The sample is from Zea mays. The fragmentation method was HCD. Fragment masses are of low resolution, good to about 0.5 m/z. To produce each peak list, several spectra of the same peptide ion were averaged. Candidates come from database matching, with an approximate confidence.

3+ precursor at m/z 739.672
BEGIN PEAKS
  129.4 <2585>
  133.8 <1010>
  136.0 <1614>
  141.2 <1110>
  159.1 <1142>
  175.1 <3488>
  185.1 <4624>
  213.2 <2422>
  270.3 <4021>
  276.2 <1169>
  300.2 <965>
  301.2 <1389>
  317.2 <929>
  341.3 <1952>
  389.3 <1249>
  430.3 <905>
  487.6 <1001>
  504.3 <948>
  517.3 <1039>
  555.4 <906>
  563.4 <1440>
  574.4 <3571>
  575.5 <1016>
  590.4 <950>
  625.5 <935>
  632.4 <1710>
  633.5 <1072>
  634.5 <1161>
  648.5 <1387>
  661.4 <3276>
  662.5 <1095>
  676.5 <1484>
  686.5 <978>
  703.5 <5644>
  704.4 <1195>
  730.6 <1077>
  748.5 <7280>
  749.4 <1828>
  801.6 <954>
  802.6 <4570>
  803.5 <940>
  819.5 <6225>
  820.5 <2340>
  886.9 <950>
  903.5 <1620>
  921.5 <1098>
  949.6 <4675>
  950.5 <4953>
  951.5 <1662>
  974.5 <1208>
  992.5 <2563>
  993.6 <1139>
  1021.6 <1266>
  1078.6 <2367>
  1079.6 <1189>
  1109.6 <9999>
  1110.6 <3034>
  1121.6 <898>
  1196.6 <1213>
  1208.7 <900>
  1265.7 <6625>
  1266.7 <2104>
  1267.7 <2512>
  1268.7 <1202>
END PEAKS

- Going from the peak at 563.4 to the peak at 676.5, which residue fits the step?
  For a gap of 113.1, the match is leucine or isoleucine (L/I), with residue mass 113.1.

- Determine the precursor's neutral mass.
  Neutral mass: 2215.994 Da; formula: (m/z − 1.00728) × 3.

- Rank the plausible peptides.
  YHFDLSGTAFGAMASSGLNDR - 0.99

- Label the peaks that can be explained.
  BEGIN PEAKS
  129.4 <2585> n/a
  133.8 <1010> n/a
  136.0 <1614> n/a
  141.2 <1110> n/a
  159.1 <1142> n/a
  175.1 <3488> y1
  185.1 <4624> n/a
  213.2 <2422> n/a
  270.3 <4021> n/a
  276.2 <1169> n/a
  300.2 <965> n/a
  301.2 <1389> b2
  317.2 <929> n/a
  341.3 <1952> n/a
  389.3 <1249> n/a
  430.3 <905> b3-H2O
  487.6 <1001> n/a
  504.3 <948> n/a
  517.3 <1039> y4
  555.4 <906> n/a
  563.4 <1440> b4
  574.4 <3571> y5
  575.5 <1016> y5 13C
  590.4 <950> n/a
  625.5 <935> b12-H2O^2
  632.4 <1710> n/a
  633.5 <1072> n/a
  634.5 <1161> b12^2
  648.5 <1387> n/a
  661.4 <3276> y6
  662.5 <1095> y6 13C
  676.5 <1484> b5
  686.5 <978> n/a
  703.5 <5644> n/a
  704.4 <1195> n/a
  730.6 <1077> n/a
  748.5 <7280> y7
  749.4 <1828> y7 13C
  801.6 <954> n/a
  802.6 <4570> n/a
  803.5 <940> n/a
  819.5 <6225> y8
  820.5 <2340> n/a
  886.9 <950> n/a
  903.5 <1620> b8-H2O
  921.5 <1098> b8
  949.6 <4675> n/a
  950.5 <4953> y9
  951.5 <1662> y9 13C
  974.5 <1208> b9-H2O
  992.5 <2563> b9
  993.6 <1139> b9 13C
  1021.6 <1266> y10
  1078.6 <2367> y11
  1079.6 <1189> y11 13C
  1109.6 <9999> n/a
  1110.6 <3034> n/a
  1121.6 <898> n/a
  1196.6 <1213> b11
  1208.7 <900> n/a
  1265.7 <6625> n/a
  1266.7 <2104> n/a
  1267.7 <2512> b12
  1268.7 <1202> b12 13C
END PEAKS

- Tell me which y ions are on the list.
  y1, y4, y5, y6, y7, y8, y9, y10 and y11.